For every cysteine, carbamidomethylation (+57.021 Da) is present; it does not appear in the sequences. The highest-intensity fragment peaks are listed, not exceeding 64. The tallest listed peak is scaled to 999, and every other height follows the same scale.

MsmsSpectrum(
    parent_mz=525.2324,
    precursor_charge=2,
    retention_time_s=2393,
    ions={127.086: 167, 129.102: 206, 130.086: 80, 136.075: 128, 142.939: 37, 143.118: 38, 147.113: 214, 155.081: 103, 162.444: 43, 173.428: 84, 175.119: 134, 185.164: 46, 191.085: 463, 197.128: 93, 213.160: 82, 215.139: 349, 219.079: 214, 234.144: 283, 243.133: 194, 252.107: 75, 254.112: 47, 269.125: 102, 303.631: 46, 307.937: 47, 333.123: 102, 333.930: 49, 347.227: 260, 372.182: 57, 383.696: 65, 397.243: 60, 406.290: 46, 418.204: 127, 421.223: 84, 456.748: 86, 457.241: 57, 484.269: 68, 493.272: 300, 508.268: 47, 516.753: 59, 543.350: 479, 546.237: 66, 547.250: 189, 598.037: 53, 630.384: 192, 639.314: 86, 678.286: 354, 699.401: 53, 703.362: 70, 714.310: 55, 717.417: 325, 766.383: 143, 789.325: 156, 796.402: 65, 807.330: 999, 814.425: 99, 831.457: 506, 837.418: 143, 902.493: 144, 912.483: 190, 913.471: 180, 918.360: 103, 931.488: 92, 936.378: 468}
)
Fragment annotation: y1 +R (175.119); y3 +NE (418.204); y4 +E (547.250); y5 +M (678.286); y6 +E (807.330); y7 +E (936.378); b2 +IE (243.133); b3 +E (372.182); y6-H2O (789.325); y7-H2O (918.360); a2 (215.139)
Peptide candidates:
- IEEMENER (0.99)
PTMs: none
Formula: C41H68N12O18S
Theoretical neutral mass: 1048.4495 Da
Explained intensity: 31%
Backbone bonds with an ion: 6 of 7
From protein: Structural maintenance of chromosomes protein 5 (SMC5, Q8IY18)
Order not fixed by the main ion series: N6-E7
Another precursor seems to contribute: M[Oxidation]ANSSPVLSK (2+, m/z 525.27): y1 (147.113); b2 (219.079); y2 (234.144); b3 (333.123); y3 (347.227); y5 (543.350); y6 (630.384); y7 (717.417); y8 (831.457); y9 (902.493)

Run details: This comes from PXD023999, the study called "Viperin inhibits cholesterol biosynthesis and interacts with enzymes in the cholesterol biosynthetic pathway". The sample was obtained from Homo sapiens. Experimental condition: strain: HEK293T; material: cells; genotype: 3x-FLAG empty vector; treatment: anti-FLAG pull-down; extract: anti-FLAG immunoprecipitation. Proteolytic enzyme: trypsin. The instrument in this experiment was Orbitrap Fusion; ions were fragmented by HCD.